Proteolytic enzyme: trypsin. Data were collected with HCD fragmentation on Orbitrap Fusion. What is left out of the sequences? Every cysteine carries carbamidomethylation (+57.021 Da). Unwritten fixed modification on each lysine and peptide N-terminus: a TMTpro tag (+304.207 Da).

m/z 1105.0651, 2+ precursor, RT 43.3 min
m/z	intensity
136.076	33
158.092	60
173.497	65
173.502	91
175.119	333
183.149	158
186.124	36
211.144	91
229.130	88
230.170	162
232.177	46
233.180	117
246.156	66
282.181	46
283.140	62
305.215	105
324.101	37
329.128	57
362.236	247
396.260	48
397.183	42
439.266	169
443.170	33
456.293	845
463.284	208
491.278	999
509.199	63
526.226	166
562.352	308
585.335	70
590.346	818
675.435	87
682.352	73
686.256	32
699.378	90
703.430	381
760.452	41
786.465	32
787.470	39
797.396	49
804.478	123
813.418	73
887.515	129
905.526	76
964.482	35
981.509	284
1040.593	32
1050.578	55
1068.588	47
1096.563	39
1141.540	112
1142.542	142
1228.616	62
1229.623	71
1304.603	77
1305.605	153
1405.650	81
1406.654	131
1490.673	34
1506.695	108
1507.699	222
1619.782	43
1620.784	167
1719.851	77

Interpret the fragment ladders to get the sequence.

Precursor record: m/z 1105.0651 | charge 2+ | neutral mass 2208.116 Da.

From the C-terminus, the y series, with water plus one proton (19.018) as its origin:
y1 175.119: +156.101 = R
y2 246.156: +71.037 = A
y4 456.293: +210.137 = a gap that could be L/I + P
y5 585.335: +129.042 = E
y6 699.378: +114.043 = N
y7 813.418: +114.040 = N
y9 981.509: +168.091 = a gap that could be A + P
y10 1141.540: +160.031 = C(+57.02)
y11 1304.603: +163.063 = Y
y12 1405.650: +101.047 = T
y13 1506.695: +101.045 = T
y14 1619.782: +113.087 = L/I
From the last y ion to the intact peptide (MH+): 589.34 = a gap that could be E + R, or V + W, after taking off the terminal +304.21

b ladder, starting at 1.007 for a proton, read from the N-terminus:
b1 362.236: +361.229 = G with the terminal +304.21
b2 491.278: +129.042 = E
b3 590.346: +99.068 = V
b4 703.430: +113.084 = L/I
b5 804.478: +101.048 = T
b6 905.526: +101.048 = T
b7 1068.588: +163.062 = Y
b8 1228.616: +160.028 = C(+57.02)

Reading, N- to C-terminus: GEVLTTYC{168.091}NNE{210.137}AR (unresolved stretches are given as masses). Read L as L or I.

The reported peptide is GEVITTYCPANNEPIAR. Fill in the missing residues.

168.091: PA, 168.090 by calculation
210.137: PI, 210.137 by calculation
Whole peptide: calculated 2208.117 Da, measured 2208.116.

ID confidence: almost certain
Marked peaks:
- b(2), 491.278
- y(4), 456.293
- b(3), 590.346
- b(4), 703.430
- y(1), 175.119
- a(3), 562.352
- y(9), 981.509
- b(1), 362.236
- a(2), 463.284
- y(4)-NH3, 439.266
- int. PANNE, 526.226
- int. PI-CO, 183.149
- y(10) isotope, 1142.542
- y(12) isotope, 1406.654
- b(6)-H2O, 887.515
- b(5), 804.478
- y(10), 1141.540
- y(13), 1506.695
- intact tag, 305.215
- int. PI, 211.144
- y(6), 699.378
- y(2)-NH3, 229.130
- a(4), 675.435
- y(12), 1405.650
- y(11), 1304.603
- b(6), 905.526
- y(6)-NH3, 682.352
- y(7), 813.418
- b(8) isotope, 1229.623
- y(5), 585.335
- y(2), 246.156
- int. PAN, 283.140
- b(8), 1228.616
- y(1)-NH3, 158.092
- int. CPA, 329.128
- b(7)-H2O, 1050.578
- b(7), 1068.588
- int. PIA, 282.181
- y(14), 1619.782
- int. PANN, 397.183
- int. YC, 324.101
- y(9)-NH3, 964.482
- immonium Y, 136.076
- int. CPAN, 443.170
- b(5)-H2O, 786.465
- a(7), 1040.593